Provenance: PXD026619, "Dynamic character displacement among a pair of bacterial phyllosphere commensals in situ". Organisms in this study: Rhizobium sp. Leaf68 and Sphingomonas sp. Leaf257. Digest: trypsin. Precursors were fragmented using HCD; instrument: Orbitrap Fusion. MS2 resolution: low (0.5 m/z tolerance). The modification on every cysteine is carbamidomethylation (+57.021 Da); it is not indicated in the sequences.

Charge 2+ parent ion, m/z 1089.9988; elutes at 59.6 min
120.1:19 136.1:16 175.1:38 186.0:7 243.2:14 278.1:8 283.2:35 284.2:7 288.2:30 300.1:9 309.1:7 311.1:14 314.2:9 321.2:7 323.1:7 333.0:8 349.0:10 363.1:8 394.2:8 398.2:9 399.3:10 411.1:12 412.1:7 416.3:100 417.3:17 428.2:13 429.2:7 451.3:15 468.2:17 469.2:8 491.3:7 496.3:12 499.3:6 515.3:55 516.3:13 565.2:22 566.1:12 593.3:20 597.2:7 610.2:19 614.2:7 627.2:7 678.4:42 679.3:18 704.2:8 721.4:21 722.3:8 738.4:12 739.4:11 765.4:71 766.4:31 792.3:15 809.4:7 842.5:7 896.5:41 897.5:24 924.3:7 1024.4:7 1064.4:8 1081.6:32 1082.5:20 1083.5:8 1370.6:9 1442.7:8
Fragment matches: 175.1 (y1 +R) | 288.2 (y2 +I) | 416.3 (y3 +Q) | 515.3 (y4 +V) | 678.4 (y5 +Y) | 765.4 (y6 +S) | 896.5 (y7 +M) | 1024.4 (y8 +Q) | 1081.6 (y9 +G) | 1370.6 (y12 +DSS) | 842.5 (y15 2+ +NQA) | 311.1 (b2 +FY) | 496.3 (b5 +GGA) | 610.2 (b6 +N) | 738.4 (b7 +Q) | 809.4 (b8 +A) | 924.3 (b9 +D) | 398.2 (y3-H2O) | 399.3 (y3-NH3) | 1064.4 (y9-NH3) | 593.3 (b6-NH3) | 792.3 (b8-NH3) | 283.2 (a2) | 468.2 (a5) | 721.4 (b7-NH3 or y13 2+) | 136.1 (immonium Y) | 417.3 (y3 M+1) | 516.3 (y4 M+1) | 679.3 (y5 M+1) | 766.4 (y6 M+1) | 897.5 (y7 M+1) | 1082.5 (y9 M+1)
Top hit: FYGGANQADSSGQMSYVQIR, 99%
Mods: none
Intensity explained: 72%
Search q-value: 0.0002